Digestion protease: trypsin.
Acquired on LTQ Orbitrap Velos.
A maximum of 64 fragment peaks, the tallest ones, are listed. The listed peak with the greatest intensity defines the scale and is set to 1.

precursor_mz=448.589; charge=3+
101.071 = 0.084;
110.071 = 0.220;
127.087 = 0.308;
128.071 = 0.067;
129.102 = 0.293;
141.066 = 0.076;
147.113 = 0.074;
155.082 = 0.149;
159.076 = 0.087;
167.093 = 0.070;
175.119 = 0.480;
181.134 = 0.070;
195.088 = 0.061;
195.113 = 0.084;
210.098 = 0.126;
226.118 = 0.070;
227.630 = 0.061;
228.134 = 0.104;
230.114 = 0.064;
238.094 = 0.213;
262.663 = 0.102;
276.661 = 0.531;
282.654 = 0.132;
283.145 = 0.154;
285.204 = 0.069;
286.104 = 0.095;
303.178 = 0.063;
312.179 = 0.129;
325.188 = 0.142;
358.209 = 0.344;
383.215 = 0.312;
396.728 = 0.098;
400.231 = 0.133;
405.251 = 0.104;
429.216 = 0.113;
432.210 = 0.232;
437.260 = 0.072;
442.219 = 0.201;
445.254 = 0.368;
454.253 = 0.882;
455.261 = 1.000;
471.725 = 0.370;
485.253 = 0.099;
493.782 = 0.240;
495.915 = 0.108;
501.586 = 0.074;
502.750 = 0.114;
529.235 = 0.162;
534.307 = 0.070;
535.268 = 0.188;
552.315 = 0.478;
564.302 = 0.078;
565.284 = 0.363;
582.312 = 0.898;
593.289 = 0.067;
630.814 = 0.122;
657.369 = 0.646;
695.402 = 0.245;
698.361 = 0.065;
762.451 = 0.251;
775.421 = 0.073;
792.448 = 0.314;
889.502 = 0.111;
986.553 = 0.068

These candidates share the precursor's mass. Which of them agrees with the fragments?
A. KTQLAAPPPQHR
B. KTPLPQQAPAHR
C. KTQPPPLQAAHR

Answer: C
Matched b and y ion counts: 5 for A, 3 for B and 20 for C.

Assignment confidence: 0.99
Fragment matches: 455.261 b_4, 582.312 y_5, 454.253 y_4, 276.661 b_5^2, 175.119 y_1, 552.315 b_5, 445.254 y_8^2, 565.284 y_5-NH3, 358.209 b_3, 792.448 y_7, 383.215 y_3, 762.451 b_7, 695.402 y_6, 493.782 y_9^2, 110.071 immonium H, 283.145 y_5-NH3^2, 325.188 b_6^2, 312.179 y_2, 889.502 y_8, 228.134 b_4^2, 405.251 int. PPPL, 396.728 y_7^2, 195.113 int. PP, 101.071 immonium Q, 775.421 y_7-NH3, 226.118 int. QP, 534.307 b_5-H2O, 986.553 y_9, 230.114 int. TQ, 227.630 y_4^2